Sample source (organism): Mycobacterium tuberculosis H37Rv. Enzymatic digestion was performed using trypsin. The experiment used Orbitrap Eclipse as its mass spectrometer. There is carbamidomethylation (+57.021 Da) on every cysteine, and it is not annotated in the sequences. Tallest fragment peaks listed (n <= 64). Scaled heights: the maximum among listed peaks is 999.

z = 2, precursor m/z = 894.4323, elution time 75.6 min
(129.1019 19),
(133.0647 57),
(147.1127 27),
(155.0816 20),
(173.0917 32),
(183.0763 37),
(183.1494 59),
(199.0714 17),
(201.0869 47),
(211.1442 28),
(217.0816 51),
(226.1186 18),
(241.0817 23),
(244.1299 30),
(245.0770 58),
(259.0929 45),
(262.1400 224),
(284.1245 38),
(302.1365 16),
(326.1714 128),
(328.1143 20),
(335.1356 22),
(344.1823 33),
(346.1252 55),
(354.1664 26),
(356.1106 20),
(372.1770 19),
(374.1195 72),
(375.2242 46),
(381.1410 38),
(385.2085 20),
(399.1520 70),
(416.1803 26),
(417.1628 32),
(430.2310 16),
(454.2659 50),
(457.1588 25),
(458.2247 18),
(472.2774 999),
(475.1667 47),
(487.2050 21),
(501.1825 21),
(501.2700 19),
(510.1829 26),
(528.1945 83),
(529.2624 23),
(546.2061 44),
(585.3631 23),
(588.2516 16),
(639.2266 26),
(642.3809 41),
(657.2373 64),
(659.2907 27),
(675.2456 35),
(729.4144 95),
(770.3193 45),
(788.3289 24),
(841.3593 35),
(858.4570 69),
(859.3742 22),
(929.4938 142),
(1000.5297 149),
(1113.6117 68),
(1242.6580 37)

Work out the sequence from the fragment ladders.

The precursor ion (m/z 894.4323, charge 2+) has a neutral mass of 1786.850 Da.

Here is the y series, read from the C-terminus and starting from water plus a proton (19.018):
y1 147.1127: +128.0949 = K
y2 262.1400: +115.0273 = D
y3 375.2242: +113.0842 = L/I
y4 472.2774: +97.0532 = P
y5 585.3631: +113.0857 = L/I
y6 642.3809: +57.0178 = G
y7 729.4144: +87.0335 = S
y8 858.4570: +129.0426 = E
y9 929.4938: +71.0368 = A
y10 1000.5297: +71.0359 = A
y11 1113.6117: +113.0820 = L/I
y12 1242.6580: +129.0463 = E
End of the y ladder to MH+: 545.20 = a gap that this step does not resolve

b ions: N-terminus first, starting mass one proton (1.007):
b2 201.0869: +200.0796 = a gap consistent with A + E
b3 302.1365: +101.0496 = T
b4 417.1628: +115.0263 = D
b5 546.2061: +129.0433 = E
b6 675.2456: +129.0395 = E
b7 788.3289: +113.0833 = L/I
b8 859.3742: +71.0453 = A

The steps fix <gap 200.0796>TDEELAAESGLPLDK, where a mass stands for residues that they leave open. I and L are not distinguished.

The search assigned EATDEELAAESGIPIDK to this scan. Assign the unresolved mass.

EA weighs 200.080, for the gap of 200.0796.
Total: 1786.847 Da calculated, 1786.850 Da from the precursor.

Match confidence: 99%
Peak identities: y1-H2O at 129.1019, y1 at 147.1127, a2 at 173.0917, b2-H2O at 183.0763, IP-CO internal at 183.1494, TD-H2O internal at 199.0714, b2 at 201.0869, IP internal at 211.1442, TD internal at 217.0816, EE-H2O internal at 241.0817, y2-H2O at 244.1299, DE internal at 245.0770, EE internal at 259.0929, y2 at 262.1400, b3-H2O at 284.1245, b3 at 302.1365, PID internal at 326.1714, TDE-H2O internal at 328.1143, TDE internal at 346.1252, EEL-H2O internal at 354.1664, DEE-H2O internal at 356.1106, EEL internal at 372.1770, DEE internal at 374.1195, y3 at 375.2242, ELAA internal at 385.2085, b4-H2O at 399.1520, b4 at 417.1628, y4-H2O at 454.2659, y4 at 472.2774, TDEE internal at 475.1667, DEEL internal at 487.2050, b5-H2O at 528.1945, b5 at 546.2061, y5 at 585.3631, y6 at 642.3809, b6-H2O at 657.2373, b6 at 675.2456, y7 at 729.4144, b7-H2O at 770.3193, b7 at 788.3289, b8-H2O at 841.3593, y8 at 858.4570, b8 at 859.3742, y9 at 929.4938, y10 at 1000.5297, y11 at 1113.6117, y12 at 1242.6580